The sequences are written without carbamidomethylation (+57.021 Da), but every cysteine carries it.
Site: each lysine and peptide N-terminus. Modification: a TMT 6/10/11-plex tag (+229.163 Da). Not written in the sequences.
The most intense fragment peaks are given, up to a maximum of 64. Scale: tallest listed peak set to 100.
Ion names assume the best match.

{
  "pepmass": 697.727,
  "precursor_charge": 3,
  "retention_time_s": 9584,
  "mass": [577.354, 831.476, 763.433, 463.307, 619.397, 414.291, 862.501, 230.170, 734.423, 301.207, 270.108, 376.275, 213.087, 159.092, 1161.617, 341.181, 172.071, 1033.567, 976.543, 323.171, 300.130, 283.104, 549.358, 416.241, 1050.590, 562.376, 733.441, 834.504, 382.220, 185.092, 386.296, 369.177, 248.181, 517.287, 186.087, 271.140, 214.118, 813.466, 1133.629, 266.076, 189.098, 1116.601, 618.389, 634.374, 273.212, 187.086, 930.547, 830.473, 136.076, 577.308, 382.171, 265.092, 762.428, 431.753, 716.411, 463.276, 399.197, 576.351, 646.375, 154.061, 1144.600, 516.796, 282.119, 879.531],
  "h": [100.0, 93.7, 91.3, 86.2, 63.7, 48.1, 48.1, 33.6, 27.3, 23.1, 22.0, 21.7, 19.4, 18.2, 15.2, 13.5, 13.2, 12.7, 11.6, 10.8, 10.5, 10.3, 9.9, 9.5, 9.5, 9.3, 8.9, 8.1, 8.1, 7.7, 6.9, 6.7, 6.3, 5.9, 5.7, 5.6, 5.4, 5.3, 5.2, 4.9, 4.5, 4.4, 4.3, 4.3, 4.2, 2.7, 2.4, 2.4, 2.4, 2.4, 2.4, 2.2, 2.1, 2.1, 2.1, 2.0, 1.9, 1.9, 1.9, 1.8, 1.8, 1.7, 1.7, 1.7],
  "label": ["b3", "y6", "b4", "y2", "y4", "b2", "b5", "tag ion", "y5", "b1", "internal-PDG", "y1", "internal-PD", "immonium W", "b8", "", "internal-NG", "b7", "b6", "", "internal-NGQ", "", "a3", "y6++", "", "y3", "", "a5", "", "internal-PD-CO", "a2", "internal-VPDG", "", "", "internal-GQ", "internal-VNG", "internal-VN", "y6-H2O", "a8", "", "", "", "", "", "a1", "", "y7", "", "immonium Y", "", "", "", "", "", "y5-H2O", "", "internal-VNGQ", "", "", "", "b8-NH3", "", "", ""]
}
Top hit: ALYWVNGQVPDGVSK
Estimated confidence: 0.99
Mods: only the fixed ones
Bonds covered: 14 of 14
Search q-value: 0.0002
From protein: Apolipoprotein B-100 (APOB, P04114)
Order not fixed by the main ion series: none

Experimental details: Sample organism: Homo sapiens. The sample: material: lung tissue; clinical group: never-smoker lung adenocarcinoma without EGFR or ALK alteration; extract: tryptic peptides, high-pH reversed-phase fraction, global proteome; fraction: 19. Proteolysis was carried out with trypsin. The measurements used Q Exactive as the mass spectrometer and HCD for fragmentation.